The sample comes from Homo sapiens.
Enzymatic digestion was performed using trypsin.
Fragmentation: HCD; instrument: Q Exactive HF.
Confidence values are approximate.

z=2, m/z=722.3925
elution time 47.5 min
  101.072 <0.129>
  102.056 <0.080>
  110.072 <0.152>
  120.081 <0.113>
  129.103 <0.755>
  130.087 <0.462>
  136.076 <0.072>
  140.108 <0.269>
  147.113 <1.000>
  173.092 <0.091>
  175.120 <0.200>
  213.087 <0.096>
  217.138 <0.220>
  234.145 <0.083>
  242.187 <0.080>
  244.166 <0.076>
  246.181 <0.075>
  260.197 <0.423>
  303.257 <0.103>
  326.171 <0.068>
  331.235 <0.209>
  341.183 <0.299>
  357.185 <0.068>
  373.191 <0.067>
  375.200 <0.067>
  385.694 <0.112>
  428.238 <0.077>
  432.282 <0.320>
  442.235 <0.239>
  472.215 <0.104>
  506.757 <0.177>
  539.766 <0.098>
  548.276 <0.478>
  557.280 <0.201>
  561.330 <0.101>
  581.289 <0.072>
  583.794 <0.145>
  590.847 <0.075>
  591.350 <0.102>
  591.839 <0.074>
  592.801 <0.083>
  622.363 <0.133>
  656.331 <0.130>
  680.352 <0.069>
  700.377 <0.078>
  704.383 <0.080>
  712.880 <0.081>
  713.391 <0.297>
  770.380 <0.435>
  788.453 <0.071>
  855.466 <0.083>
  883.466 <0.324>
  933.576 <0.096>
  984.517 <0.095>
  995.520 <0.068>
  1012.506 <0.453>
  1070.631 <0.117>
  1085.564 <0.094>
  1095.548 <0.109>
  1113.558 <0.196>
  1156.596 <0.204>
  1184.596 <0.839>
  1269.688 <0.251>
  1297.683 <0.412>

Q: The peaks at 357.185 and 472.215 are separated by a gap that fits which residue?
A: Gap 115.030: aspartate (D), residue mass 115.027.

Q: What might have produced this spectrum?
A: AERDALNIETAIK
Chance of being right: 99%

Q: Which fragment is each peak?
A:
102.056	imm E
129.103	y1-H2O
130.087	y1-NH3
147.113	y1
173.092	a2
242.187	y2-H2O
260.197	y2
331.235	y3
357.185	b3
385.694	b7^2
432.282	y4
442.235	b8^2
472.215	b4
506.757	b9^2
548.276	b10-H2O^2
557.280	b10^2
561.330	y5
583.794	b11-H2O^2
592.801	b11^2
656.331	b6
713.391	precursor-H2O^2
770.380	b7
788.453	y7
855.466	a8
883.466	b8
984.517	a9
1012.506	b9
1085.564	a10
1095.548	b10-H2O
1113.558	b10
1156.596	a11
1184.596	b11
1269.688	a12
1297.683	b12

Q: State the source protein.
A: Annexin A2 (ANXA2, P07355), residues 35 to 47; the same sequence is also encoded elsewhere (other genes: 1).

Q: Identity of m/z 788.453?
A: Peak m/z 788.453 -> y7: the last 7 residues (NIETAIK), charge 1+.

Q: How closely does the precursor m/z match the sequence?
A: The expected m/z is 722.3937, making the error -1.7 ppm.

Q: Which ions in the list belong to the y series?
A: y1, y2, y3, y4, y5 and y7.